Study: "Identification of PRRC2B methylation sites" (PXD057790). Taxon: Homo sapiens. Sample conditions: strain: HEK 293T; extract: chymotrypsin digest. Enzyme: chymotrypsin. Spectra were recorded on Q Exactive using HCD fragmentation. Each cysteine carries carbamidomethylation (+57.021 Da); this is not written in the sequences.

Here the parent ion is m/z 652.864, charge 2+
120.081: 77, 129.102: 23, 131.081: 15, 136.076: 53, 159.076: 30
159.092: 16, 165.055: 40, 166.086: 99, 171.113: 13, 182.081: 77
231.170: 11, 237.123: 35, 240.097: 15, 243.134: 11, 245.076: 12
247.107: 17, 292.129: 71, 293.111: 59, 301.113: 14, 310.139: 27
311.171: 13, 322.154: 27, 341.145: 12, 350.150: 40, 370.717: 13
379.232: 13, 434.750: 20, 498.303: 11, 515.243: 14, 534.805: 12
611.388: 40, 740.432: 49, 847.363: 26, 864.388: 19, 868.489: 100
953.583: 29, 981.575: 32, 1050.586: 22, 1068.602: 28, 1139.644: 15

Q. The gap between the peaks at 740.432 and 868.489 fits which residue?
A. The observed gap, 128.057, agrees with the residue mass of glutamine (Q), 128.059.

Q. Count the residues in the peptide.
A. 11 residues in total.

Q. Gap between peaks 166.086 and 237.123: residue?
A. Subtraction gives 71.037, which matches the residue mass of alanine (A) (71.037).

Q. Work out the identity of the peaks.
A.
166.09 → y1 +F
237.12 → y2 +A
498.30 → b4
611.39 → b5 +L
740.43 → b6 +E
370.72 → b6^2
868.49 → b7 +Q
434.75 → b7^2
981.58 → b8 +I
1068.60 → b9 +S
534.81 → b9^2
1139.64 → b10 +A
1050.59 → b9-H2O
953.58 → a8
131.08 → internal SA-CO
159.08 → internal SA
243.13 → internal EL
120.08 → imm F

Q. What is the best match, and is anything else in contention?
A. {"VRELLEQISAF": "99%"}

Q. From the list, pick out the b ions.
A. b4, b5, b6, b7, b8, b9 and b10.